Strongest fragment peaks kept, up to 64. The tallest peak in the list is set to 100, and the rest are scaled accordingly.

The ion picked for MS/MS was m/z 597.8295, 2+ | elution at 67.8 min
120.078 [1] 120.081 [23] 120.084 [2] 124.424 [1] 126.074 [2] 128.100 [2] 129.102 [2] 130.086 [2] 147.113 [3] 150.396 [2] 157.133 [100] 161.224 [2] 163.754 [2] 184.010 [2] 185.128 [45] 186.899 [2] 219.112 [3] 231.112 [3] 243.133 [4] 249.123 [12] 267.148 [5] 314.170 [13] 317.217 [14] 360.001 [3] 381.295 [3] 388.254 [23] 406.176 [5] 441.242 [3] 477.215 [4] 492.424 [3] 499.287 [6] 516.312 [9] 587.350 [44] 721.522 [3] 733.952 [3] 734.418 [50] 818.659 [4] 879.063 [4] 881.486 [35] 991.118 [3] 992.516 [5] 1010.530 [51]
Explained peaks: {"imm. F": 120.081, "y1-H2O": 129.102, "y1-NH3": 130.086, "y1": 147.113, "a2": 157.133, "b2": 185.128, "int FA": 219.112, "int IE": 243.133, "b3": 314.170, "y3": 317.217, "y4": 388.254, "y8^2+": 441.242, "y5-NH3": 499.287, "y5": 516.312, "y6": 587.350, "y7": 734.418, "y8": 881.486, "y9-H2O": 992.516, "y9": 1010.530}
Peptide call: AIEFFAQAGIK (confidence 0.99)
Modifications: none
Chemical formula: C57H87N13O15
Cleavages seen: 8 of 10
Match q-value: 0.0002
Protein match: Dinitrogenase iron-molybdenum cofactor biosynthesis protein (THSYN_19120, A0A2K8UB87)
Location: 77-87
Organism: Candidatus Thiodictyon
Stretches of unproven order: A1-I2, G9-I10

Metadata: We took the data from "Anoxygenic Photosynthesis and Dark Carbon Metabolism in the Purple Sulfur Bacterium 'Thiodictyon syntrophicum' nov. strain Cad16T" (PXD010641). Organism: Candidatus Thiodictyon syntrophicum str. Cad16. Cell pellets lysed in sodium deoxycholate, sonicated, digested with iST kit; nanoLC C18 column, Q Exactive DDA, label-free quantification with MaxQuant. Experimental condition: strain: Cad16T; genome: GCA_002813775.1; material: cells from in situ dialysis bag culture; medium: autotrophic Pfennig's medium II; setting: Lake Cadagno chemocline, in situ. The digest was prepared with trypsin. Spectra were recorded on Q Exactive using HCD fragmentation.